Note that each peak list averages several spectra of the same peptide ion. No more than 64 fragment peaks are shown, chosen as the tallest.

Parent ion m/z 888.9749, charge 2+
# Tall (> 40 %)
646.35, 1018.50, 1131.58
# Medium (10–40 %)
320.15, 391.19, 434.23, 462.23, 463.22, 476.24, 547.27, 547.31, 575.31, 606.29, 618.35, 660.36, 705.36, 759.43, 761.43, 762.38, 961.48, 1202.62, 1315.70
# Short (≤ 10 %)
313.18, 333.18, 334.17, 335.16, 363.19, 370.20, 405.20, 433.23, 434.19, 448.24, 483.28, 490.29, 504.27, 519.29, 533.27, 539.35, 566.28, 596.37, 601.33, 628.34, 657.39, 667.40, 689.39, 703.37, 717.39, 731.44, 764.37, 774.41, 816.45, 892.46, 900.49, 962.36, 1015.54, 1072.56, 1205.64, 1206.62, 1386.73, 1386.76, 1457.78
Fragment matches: 333.18 y3, 606.29 y5, 705.36 y6, 762.38 y7, 961.48 y9, 1018.50 y10, 1131.58 y11, 566.28 y11++, 1202.62 y12, 1315.70 y13, 1386.73 y14, 1457.78 y15, 320.15 b3, 391.19 b4, 462.23 b5, 575.31 b6, 646.35 b7, 759.43 b8, 816.45 b9, 1015.54 b11, 1072.56 b12, 628.34 b7-H2O, 434.23 a5, 547.31 a6, 618.35 a7, 731.44 a8, 313.18 int. ALGA, 334.17 int. YVA, 370.20 int. LGAQ, 405.20 int. YVAA
Best match: GYVAALALGAQGVC[Carbamidomethyl]LGTR
Confidence in the match: 99%
Chemical formula: C77H129N23O23S
Share of listed intensity explained: 75%
Bonds covered: 11 of 17
Stretches of unproven order: G1-V3, A10-Q11, C14-L15, G16-R18

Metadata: Organism of origin: Zea mays. How were the ions fragmented? By CID.